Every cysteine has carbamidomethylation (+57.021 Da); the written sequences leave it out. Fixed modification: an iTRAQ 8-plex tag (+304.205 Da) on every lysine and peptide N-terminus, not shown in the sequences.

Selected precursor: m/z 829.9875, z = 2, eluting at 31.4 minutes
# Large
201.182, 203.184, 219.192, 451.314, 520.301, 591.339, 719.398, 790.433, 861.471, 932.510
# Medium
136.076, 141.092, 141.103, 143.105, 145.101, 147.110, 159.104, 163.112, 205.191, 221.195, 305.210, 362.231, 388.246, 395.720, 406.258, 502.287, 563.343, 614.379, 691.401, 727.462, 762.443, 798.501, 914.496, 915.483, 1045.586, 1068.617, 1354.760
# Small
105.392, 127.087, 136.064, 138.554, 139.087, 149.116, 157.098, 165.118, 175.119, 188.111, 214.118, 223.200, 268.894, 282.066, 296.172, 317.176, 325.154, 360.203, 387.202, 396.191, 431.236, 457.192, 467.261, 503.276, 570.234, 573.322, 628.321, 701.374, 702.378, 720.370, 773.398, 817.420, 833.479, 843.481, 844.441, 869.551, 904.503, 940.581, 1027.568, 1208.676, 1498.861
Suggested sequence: TNAQAAALYK (firm, 99%)
Mods: only the fixed ones | Explained intensity: 49% | Bonds covered: 9 of 9 | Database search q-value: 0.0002 | Residues whose order the peaks leave open: none
Ions assigned:
b7+ 932.510
b5+ 790.433
b4+ 719.398
b6+ 861.471
y1+ 451.314
b2+ 520.301
b3+ 591.339
y2+ 614.379
b8+ 1045.586
imm Y 136.076
b1+ 406.258
y3+ 727.462
cleaved tag 305.210
b2-H2O+ 502.287
a3+ 563.343
a4+ 691.401
y4+ 798.501
b7-H2O+ 914.496
b7-NH3+ 915.483
a5+ 762.443
y6+ 940.581
b6-NH3+ 844.441
b4-NH3+ 702.378
a6+ 833.479
b3-H2O+ 573.322
b2-NH3+ 503.276
internal-AAA 214.118

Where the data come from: Derived from Capra hircus. Recorded for this sample: strain: Anhui white goat; material: ovary; itraq mix: prepubertal and pubertal ovaries. The peptides come from proteins digested with trypsin. Data were collected on Q Exactive HF.